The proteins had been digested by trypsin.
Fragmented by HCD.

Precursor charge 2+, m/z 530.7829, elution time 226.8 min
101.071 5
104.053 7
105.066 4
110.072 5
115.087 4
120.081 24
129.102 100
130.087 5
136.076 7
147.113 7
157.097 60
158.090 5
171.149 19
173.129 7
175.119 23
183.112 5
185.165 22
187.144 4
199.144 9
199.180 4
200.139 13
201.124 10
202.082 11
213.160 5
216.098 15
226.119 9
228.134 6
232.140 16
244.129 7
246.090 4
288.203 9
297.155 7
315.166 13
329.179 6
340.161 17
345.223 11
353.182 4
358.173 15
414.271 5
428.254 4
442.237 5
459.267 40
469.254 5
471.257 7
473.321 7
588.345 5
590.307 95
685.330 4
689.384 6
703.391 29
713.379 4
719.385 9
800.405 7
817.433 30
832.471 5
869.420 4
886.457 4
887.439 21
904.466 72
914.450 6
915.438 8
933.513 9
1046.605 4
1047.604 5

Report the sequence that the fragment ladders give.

Precursor at m/z 530.7829 and 2+, hence neutral mass 1059.551 Da.

y-ion series, C-terminus onward, starting at 19.018 (water plus a proton):
y1 175.119: +156.101 = R
y2 232.140: +57.021 = G
y3 345.223: +113.083 = L/I
y4 459.267: +114.044 = N
y5 590.307: +131.040 = M
y6 703.391: +113.084 = L/I
y7 817.433: +114.042 = N
y8 904.466: +87.033 = S
End of the y ladder to MH+: 156.09 = maybe R, or G + V; order not shown

b series, N-terminal end first, starting from the mass of a proton (1.007):
b(n) 157.097: +156.090 = maybe R, or G + V; order not shown
b(n) 244.129: +87.032 = S
b(n) 358.173: +114.044 = N
b(n) 471.257: +113.084 = L/I

Reading, N- to C-terminus: {156.090}SNLMNLGR (unresolved stretches are given as masses). Leu and Ile weigh the same, so both are written L.

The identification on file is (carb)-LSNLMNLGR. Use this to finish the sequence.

- (carb)-L: calculated 156.090, observed 156.090
Calculated mass 1059.550 Da; observed 1059.551 Da.

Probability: 0.99
Fragment annotation: 104.053: immonium M; 129.102: a1; 157.097: b1; 158.090: y1-NH3; 175.119: y1; 200.139: internal-NL-CO; 202.082: internal-SN; 226.119: b2-H2O; 228.134: internal-NL; 232.140: y2; 244.129: b2; 246.090: internal-MN; 297.155: internal-SNL-H2O; 315.166: internal-SNL; 340.161: b3-H2O; 345.223: y3; 358.173: b3; 442.237: y4-NH3; 459.267: y4; 471.257: b4; 590.307: y5; 703.391: y6; 800.405: y7-NH3; 817.433: y7; 869.420: b8-NH3; 887.439: y8-NH3; 904.466: y8